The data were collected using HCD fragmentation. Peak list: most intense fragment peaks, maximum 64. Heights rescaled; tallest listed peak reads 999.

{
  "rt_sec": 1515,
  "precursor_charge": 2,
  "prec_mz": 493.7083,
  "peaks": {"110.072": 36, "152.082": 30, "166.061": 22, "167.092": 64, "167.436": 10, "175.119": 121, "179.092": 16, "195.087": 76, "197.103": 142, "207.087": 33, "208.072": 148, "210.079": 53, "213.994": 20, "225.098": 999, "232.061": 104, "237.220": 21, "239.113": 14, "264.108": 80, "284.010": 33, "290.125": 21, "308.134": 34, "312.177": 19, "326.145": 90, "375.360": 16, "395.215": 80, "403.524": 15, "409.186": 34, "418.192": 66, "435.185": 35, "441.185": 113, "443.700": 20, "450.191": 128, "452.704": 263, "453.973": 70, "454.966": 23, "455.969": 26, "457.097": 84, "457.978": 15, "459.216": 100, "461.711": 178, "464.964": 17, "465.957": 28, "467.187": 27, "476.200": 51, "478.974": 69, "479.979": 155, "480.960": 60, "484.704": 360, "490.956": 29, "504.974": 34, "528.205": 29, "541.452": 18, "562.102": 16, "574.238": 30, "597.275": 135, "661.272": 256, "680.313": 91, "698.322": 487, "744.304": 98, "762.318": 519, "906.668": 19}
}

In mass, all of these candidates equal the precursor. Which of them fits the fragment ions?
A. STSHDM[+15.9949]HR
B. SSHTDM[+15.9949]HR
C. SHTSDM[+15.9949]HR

It is C, SHTSDM[+15.9949]HR. Matched b and y ion counts: 6 for A, 6 for B and 10 for C.

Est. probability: 99%
Marked peaks: 110.072: imm H; 175.119: y1; 197.103: a2; 207.087: b2-H2O; 225.098: b2; 239.113: int. HT; 308.134: b3-H2O; 312.177: y2; 326.145: b3; 395.215: y3-CH4SO; 418.192: y7-CH4SO^2+; 441.185: y7-H2O^2+; 450.191: y7^2+; 459.216: y3; 461.711: parent-CH4SO^2+; 484.704: parent-H2O^2+; 528.205: b5; 574.238: y4; 597.275: y5-CH4SO; 661.272: y5; 698.322: y6-CH4SO; 744.304: y6-H2O; 762.318: y6